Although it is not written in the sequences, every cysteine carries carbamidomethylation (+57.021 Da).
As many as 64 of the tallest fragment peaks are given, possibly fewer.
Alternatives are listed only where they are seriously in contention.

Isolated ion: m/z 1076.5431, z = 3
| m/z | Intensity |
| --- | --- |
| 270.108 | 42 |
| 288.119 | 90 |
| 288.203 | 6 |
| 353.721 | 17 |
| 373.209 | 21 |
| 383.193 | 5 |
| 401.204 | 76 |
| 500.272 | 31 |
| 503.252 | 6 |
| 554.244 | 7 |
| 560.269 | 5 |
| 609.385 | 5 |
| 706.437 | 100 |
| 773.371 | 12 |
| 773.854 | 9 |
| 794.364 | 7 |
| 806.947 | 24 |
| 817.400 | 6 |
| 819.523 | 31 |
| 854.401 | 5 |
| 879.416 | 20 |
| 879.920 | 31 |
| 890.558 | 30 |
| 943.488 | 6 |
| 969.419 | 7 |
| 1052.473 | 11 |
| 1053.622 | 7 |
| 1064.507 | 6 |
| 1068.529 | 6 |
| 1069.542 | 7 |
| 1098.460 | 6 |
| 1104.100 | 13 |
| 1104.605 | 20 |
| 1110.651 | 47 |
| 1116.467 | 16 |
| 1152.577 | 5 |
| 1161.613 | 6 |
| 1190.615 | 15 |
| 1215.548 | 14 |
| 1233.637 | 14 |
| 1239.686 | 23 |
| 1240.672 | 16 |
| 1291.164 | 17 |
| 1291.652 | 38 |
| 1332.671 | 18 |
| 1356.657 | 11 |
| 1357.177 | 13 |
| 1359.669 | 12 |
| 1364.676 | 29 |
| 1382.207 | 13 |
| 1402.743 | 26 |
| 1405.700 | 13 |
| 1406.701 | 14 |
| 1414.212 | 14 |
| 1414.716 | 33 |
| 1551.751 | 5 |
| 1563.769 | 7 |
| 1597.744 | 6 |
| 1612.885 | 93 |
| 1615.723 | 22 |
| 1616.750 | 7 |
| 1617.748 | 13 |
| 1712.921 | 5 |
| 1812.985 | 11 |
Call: [+27.9949]-TTGIVM[+15.9949]DSGDGVTHTVPIYEGYALPHAILR
ID confidence: 80%
Competing matches: TT[+27.9949]GIVM[+15.9949]DSGDGVTHTVPIYEGYALPHAILR (prob. 5%)
Ions assigned for the leading candidate: b3-H2O (270.108) | b3 (288.119) | y2 (288.203) | y6^2 (353.721) | a4 (373.209) | b4-H2O (383.193) | b4 (401.204) | b5 (500.272) | PIYE internal (503.252) | PIYEG internal (560.269) | y5 (609.385) | y6 (706.437) | y14^2 (806.947) | y7 (819.523) | y8 (890.558) | y9 (1053.622) | y20^2 (1104.100) | y20^2 13C (1104.605) | y10 (1110.651) | y21^2 (1161.613) | y23^2 (1233.637) | y11 (1239.686) | y24^2 (1291.164) | y25-CH4SO^2 (1332.671) | y25^2 (1364.676) | y26-CH4SO^2 (1382.207) | y12 (1402.743) | y26-NH3^2 (1405.700) | y26^2 (1414.212) | y26^2 13C (1414.716) | y14 (1612.885) | b16 (1615.723) | y16 (1812.985)

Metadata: The study's record names Homo sapiens and Mus musculus. Sample conditions: strain: hiPSC-derived induced neurons; material: induced neurons; time: 3 weeks; extract: postsynaptic density fraction. Proteolysis was carried out with trypsin. MS instrument: Q Exactive | fragmentation: HCD.